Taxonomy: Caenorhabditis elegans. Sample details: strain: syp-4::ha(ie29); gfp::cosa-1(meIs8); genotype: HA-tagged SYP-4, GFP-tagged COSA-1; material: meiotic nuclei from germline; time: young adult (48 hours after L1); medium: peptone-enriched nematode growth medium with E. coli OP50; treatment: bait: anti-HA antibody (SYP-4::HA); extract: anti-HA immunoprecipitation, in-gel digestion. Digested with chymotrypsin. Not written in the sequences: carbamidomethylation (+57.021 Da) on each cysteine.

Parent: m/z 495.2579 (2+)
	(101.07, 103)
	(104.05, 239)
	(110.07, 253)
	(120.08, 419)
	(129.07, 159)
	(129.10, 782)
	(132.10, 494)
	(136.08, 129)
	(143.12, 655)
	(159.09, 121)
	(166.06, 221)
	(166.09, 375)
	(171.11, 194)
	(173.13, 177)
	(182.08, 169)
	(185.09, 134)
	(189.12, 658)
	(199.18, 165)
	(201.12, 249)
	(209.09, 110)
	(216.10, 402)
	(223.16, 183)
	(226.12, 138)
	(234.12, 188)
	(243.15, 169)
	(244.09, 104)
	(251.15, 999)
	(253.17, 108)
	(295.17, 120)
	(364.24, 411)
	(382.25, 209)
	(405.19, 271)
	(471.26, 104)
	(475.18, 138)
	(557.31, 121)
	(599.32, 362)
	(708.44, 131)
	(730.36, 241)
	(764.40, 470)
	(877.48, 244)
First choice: NKLDQMAGL (prob. 99%)
Monoisotopic mass: 988.5012 Da; Error: +0.1 ppm; Intensity explained: 25%; Bond coverage: 6 of 8; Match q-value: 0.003; Protein match: Uncharacterized protein C44B7.5 (C44B7.5, Q18594); Protein positions: 106-114; Neutral mass: 988.501 Da; Specificity: one end was not made by the enzyme; Residues whose order the peaks leave open: N1-K2, L3-D4
Fragment annotation:
| m/z | ion |
|---|---|
| 132.10 | y1 |
| 189.12 | y2 |
| 243.15 | b2 |
| 471.26 | b4 |
| 599.32 | b5 |
| 730.36 | b6 |
| 171.11 | y2-18 |
| 226.12 | b2-17 |
| 101.07 | Q immonium |
| 104.05 | M immonium |